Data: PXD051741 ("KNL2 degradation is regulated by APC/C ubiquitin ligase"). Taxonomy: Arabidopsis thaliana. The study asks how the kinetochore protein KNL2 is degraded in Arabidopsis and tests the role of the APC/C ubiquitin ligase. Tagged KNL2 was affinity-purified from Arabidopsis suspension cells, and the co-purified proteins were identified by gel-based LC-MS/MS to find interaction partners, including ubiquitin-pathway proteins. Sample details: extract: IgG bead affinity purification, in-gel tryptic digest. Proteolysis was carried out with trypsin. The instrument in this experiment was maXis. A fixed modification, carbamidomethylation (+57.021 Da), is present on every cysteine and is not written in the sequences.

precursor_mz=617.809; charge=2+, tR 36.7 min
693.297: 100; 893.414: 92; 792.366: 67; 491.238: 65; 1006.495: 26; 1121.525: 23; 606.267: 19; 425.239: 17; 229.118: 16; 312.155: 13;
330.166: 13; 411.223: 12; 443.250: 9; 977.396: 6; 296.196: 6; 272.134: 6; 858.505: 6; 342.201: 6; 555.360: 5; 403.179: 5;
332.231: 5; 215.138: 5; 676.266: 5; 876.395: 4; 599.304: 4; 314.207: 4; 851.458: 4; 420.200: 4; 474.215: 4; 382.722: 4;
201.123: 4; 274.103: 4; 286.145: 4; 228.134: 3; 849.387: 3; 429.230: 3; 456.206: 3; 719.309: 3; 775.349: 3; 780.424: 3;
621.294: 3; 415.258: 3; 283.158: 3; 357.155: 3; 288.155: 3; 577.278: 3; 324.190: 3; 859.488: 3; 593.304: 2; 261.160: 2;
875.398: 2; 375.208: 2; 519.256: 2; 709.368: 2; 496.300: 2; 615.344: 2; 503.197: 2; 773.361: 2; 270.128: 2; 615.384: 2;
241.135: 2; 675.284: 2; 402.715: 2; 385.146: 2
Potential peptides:
1) IDITVSDAMNR, confident
Explained intensity: 81%
Backbone bonds with an ion: 8 of 10
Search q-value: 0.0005
Observed mass: 1233.603 Da
Order not shown by the fragments: M9-R11
Fragment annotation: 420.200 = y(3)+; 491.238 = y(4)+; 606.267 = y(5)+; 693.297 = y(6)+; 792.366 = y(7)+; 893.414 = y(8)+; 1006.495 = y(9)+; 1121.525 = y(10)+; 229.118 = b(2)+; 342.201 = b(3)+; 443.250 = b(4)+; 272.134 = y(2)-NH3+; 403.179 = y(3)-NH3+; 474.215 = y(4)-NH3+; 675.284 = y(6)-H2O+; 676.266 = y(6)-NH3+; 875.398 = y(8)-H2O+; 876.395 = y(8)-NH3+; 324.190 = b(3)-H2O+; 425.239 = b(4)-H2O+; 201.123 = a(2)+; 314.207 = a(3)+; 215.138 = int. IT; 274.103 = int. SDA; 288.155 = int. TVS; 312.155 = int. DIT-H2O; 330.166 = int. DIT; 429.230 = int. DITV